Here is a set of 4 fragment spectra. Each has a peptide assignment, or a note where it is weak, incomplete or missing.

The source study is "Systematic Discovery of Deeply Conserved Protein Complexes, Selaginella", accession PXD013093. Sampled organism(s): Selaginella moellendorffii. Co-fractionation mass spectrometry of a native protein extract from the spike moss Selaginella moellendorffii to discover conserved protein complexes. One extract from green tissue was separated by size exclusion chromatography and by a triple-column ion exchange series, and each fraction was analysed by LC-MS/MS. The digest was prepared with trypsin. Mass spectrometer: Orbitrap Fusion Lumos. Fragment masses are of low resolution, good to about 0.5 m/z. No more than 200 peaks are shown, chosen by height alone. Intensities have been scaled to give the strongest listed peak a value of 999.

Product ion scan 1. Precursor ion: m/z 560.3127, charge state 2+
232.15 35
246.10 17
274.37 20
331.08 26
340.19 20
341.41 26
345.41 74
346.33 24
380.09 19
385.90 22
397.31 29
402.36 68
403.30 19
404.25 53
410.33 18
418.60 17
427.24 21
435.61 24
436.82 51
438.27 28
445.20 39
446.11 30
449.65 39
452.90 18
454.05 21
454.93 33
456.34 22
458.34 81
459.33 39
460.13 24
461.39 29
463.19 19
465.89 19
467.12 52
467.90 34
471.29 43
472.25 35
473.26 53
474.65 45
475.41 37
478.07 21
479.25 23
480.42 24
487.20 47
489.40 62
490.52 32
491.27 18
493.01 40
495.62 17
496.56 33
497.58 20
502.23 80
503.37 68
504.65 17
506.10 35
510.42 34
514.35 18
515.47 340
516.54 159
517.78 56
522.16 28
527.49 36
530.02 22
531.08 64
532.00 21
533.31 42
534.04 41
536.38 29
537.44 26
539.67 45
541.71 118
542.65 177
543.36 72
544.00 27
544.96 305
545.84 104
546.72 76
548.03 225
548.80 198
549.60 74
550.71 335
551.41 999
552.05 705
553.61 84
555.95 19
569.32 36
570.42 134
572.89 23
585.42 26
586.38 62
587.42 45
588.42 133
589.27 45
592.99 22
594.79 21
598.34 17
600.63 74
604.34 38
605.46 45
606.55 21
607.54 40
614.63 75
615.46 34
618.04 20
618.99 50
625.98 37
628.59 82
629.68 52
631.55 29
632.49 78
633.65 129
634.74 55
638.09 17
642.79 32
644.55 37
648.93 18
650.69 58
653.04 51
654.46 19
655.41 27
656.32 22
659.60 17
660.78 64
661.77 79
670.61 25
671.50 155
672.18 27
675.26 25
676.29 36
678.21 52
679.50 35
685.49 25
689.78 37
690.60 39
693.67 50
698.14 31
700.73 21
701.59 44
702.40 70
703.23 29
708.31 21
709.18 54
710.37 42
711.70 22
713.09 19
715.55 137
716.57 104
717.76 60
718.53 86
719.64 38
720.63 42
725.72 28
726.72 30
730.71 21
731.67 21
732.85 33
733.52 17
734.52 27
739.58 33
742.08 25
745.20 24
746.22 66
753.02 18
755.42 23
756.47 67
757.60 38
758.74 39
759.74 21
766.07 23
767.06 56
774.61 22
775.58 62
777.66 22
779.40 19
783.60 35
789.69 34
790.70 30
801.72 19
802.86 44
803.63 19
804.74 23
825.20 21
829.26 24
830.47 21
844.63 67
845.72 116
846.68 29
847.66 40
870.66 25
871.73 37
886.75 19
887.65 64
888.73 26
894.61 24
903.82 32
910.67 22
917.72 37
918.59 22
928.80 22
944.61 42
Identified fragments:
ion	m/z
y3+	402.36
y4+	515.47
y6+	715.55
b6+	718.53
b5-NH3+	588.42
p-H2O++	551.41
y3+ iso1	403.30
y4+ iso1	516.54
b5-NH3+ iso1	589.27
b6+ iso1	719.64
Matches: {"QFETVLQVR": "low"}

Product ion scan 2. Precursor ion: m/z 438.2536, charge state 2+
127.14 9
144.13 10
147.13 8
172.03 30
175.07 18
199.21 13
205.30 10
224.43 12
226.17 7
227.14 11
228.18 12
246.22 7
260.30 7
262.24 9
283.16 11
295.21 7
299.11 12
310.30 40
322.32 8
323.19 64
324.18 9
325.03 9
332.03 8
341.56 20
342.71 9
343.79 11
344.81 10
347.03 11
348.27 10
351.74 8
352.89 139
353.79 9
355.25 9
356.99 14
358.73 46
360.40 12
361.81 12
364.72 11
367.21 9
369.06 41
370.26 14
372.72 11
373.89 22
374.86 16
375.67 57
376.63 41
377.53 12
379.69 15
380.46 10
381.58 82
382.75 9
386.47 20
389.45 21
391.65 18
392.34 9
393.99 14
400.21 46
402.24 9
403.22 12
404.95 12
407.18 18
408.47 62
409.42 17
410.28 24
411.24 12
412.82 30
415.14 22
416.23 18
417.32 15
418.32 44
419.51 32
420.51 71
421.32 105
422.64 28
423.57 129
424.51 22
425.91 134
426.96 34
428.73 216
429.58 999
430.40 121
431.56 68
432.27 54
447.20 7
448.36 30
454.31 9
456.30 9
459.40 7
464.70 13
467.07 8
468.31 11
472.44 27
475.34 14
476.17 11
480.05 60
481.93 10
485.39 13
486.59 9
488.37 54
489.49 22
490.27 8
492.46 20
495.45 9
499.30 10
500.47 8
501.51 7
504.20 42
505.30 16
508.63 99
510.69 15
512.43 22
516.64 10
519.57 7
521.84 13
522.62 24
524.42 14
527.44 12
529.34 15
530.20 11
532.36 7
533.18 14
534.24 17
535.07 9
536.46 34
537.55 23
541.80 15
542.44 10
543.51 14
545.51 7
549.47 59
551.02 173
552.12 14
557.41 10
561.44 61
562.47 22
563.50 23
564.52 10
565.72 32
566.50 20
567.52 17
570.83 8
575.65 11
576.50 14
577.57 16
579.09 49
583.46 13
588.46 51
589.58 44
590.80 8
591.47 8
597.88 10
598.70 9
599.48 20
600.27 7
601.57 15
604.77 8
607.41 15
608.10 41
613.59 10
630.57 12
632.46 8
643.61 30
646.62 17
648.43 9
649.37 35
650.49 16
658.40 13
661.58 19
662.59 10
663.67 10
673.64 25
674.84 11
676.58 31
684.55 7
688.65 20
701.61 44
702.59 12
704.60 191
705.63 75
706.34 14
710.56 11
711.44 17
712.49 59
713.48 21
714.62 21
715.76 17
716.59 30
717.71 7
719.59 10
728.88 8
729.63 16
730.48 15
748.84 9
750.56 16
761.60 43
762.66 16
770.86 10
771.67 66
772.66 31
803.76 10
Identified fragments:
ion	m/z
y2+	310.30
y4+	536.46
y6+	704.60
y6++	352.89
y7+	761.60
y7++	381.58
b2+	172.03
b4-NH3+	323.19
p-H2O++	429.58
y6+ iso1	705.63
y7+ iso1	762.66
Matches: {"NGPALIYK": "fairly high"}
Elemental formula: C41H66N10O11 | Calculated monoisotopic mass: 874.4913 Da | Intensity explained: 28% | Bonds covered: 4 of 7

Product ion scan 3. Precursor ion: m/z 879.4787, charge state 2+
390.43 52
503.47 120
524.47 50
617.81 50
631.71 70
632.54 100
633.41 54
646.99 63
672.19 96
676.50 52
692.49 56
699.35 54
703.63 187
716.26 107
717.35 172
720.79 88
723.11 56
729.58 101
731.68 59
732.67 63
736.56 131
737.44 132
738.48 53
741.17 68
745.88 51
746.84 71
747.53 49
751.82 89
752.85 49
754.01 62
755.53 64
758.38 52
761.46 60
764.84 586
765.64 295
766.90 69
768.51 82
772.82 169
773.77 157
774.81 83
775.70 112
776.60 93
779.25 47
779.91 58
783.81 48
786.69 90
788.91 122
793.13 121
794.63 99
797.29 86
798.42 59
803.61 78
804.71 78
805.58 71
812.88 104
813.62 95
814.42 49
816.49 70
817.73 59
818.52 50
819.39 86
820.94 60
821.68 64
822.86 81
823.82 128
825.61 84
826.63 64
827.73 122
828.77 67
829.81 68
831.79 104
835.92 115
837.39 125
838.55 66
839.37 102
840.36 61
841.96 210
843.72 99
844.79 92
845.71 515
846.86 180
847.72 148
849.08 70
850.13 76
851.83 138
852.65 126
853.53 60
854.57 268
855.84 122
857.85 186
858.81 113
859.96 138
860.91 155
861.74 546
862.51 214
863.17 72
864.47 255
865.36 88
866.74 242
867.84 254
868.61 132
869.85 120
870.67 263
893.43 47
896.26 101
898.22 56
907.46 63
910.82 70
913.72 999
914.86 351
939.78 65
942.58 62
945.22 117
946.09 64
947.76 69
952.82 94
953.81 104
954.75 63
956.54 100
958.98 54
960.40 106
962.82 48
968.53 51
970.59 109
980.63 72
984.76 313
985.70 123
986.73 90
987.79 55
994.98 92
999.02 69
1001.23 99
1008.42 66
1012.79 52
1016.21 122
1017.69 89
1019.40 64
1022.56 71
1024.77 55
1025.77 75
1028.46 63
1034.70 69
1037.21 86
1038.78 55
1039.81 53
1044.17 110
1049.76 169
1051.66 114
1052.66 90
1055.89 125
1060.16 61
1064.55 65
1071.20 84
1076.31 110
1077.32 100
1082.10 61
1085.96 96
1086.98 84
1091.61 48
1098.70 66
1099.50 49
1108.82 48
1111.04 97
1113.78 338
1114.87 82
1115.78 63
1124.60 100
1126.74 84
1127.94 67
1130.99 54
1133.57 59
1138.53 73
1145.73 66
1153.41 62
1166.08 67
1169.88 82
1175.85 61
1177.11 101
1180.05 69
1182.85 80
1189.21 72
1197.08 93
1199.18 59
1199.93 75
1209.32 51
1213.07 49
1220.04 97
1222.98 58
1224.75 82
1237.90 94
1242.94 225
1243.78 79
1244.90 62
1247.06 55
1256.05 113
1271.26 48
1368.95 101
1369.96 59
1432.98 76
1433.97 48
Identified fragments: nothing assigned
Matches: unknown

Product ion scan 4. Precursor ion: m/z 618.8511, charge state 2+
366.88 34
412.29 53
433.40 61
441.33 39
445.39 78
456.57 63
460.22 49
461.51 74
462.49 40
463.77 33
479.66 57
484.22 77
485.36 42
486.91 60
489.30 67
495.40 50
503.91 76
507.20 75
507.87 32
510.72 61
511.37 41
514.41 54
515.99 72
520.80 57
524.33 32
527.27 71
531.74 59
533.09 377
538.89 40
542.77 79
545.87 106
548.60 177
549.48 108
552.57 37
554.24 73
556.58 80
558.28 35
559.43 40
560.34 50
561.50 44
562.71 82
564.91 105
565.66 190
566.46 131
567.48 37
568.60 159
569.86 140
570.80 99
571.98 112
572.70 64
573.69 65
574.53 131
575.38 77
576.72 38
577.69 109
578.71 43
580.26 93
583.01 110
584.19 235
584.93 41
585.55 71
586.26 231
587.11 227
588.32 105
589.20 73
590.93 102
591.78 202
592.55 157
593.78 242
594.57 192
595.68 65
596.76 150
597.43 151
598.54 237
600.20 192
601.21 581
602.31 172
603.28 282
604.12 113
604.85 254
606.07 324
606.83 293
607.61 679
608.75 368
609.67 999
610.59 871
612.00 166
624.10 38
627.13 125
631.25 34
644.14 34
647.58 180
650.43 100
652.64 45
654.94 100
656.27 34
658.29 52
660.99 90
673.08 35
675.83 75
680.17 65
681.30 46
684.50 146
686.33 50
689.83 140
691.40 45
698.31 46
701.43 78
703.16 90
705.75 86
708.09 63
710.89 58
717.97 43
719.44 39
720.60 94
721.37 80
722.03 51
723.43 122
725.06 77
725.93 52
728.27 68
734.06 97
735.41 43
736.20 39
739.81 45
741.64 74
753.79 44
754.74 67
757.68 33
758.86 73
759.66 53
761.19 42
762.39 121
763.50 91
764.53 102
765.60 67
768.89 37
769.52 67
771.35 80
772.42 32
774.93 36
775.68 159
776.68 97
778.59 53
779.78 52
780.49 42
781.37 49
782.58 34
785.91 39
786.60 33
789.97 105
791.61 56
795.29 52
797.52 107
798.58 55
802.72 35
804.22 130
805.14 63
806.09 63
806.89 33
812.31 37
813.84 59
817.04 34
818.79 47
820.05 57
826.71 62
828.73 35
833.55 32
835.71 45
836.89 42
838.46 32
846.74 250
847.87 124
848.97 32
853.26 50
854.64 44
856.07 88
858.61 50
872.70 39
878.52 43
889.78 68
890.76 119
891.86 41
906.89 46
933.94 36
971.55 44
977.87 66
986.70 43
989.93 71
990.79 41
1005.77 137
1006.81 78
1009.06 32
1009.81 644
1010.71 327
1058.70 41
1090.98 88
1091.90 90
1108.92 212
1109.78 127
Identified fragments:
ion	m/z
y5+	461.51
y6+	548.60
y7+	647.58
y8+	775.68
y9+	846.74
y10+	1009.81
y11+	1108.92
y8-H2O+	757.68
y9-H2O+	828.73
p-H2O++	609.67
y9+ iso1	847.87
y10+ iso1	1010.71
y11+ iso1	1109.78
Matches: {"KVYAQVSAAATK": "fairly high"}
Elemental formula: C55H93N15O17 | Calculated monoisotopic mass: 1235.6874 Da | Intensity explained: 16% | Bonds covered: 7 of 11